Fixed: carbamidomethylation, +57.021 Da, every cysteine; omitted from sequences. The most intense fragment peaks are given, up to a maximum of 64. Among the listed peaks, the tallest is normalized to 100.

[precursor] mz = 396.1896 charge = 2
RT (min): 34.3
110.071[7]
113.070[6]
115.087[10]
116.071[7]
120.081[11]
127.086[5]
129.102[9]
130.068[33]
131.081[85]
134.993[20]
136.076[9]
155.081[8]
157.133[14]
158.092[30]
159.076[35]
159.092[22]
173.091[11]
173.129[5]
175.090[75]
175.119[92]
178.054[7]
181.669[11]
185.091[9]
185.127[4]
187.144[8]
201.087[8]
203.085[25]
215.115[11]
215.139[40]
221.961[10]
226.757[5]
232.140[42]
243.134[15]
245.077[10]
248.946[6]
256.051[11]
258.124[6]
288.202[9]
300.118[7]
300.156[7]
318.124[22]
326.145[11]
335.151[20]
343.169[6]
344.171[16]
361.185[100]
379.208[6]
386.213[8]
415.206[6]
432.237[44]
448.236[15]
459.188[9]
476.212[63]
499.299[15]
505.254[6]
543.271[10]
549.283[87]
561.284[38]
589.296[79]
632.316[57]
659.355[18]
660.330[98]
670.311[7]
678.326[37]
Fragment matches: 157.13 (internal AL-CO), 158.09 (y1-NH3), 175.09 (a2), 175.12 (y1), 185.13 (internal AL), 203.09 (b2), 215.12 (y2-NH3), 232.14 (y2), 245.08 (internal DE), 300.16 (internal ALD), 343.17 (y3-H2O), 361.19 (y3), 459.19 (y4-NH3), 476.21 (y4), 589.30 (y5), 660.33 (y6)
Leading candidate: MALDEGR (99%)
Chemical formula: C31H54N10O12S
Calculated mass: 790.3643 Da
Error: +0.4 ppm
Share of listed intensity explained: 44%
Bonds covered: 6 of 6
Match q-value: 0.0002
Species: Mycobacterium tuberculosis
Precursor neutral mass: 790.365 Da
Order taken from the database: none

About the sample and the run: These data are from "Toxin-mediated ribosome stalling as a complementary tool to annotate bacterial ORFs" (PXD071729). The sample material stems from Mycobacterium tuberculosis H37Rv. The proteins underwent trypsin digestion. Tandem mass spectra were obtained on Orbitrap Eclipse.